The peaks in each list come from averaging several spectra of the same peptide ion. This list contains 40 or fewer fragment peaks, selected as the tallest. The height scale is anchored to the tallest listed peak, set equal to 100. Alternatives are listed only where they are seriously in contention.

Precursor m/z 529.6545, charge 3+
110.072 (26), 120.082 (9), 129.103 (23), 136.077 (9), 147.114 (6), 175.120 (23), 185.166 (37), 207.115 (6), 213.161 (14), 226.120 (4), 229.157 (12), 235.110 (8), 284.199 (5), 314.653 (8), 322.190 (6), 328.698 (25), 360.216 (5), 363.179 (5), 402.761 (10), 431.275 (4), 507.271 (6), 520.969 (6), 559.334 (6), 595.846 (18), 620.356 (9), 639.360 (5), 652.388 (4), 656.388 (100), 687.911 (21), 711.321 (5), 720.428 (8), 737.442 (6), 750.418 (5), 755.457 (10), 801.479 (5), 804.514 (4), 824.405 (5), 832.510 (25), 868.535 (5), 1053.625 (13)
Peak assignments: 175.120: y1, 431.275: y3, 559.334: y4, 656.388: y5, 328.698: y5++, 755.457: y6, 868.535: y7, 1053.625: y9, 595.846: y10++, 652.388: y11++, 687.911: y12++, 737.442: y13++, 213.161: b2, 284.199: b3, 360.216: b7++, 832.510: b8, 639.360: y5-NH3, 185.166: a2, 804.514: a8, 226.120: internal PQ, 322.190: internal ALH, 110.072: immonium H
First choice: LVALHGQIVPQQKR
Assignment confidence: 0.99
Modifications: none; Calculated mass: 1585.9416 Da; Share of listed intensity explained: 72%; Bond coverage: 11 of 13; Source protein: Nuclease SbcCD subunit C (sbcC, P13458); Residues: 428-441

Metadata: Sample source (organism): Escherichia coli. Fragmentation technique: HCD.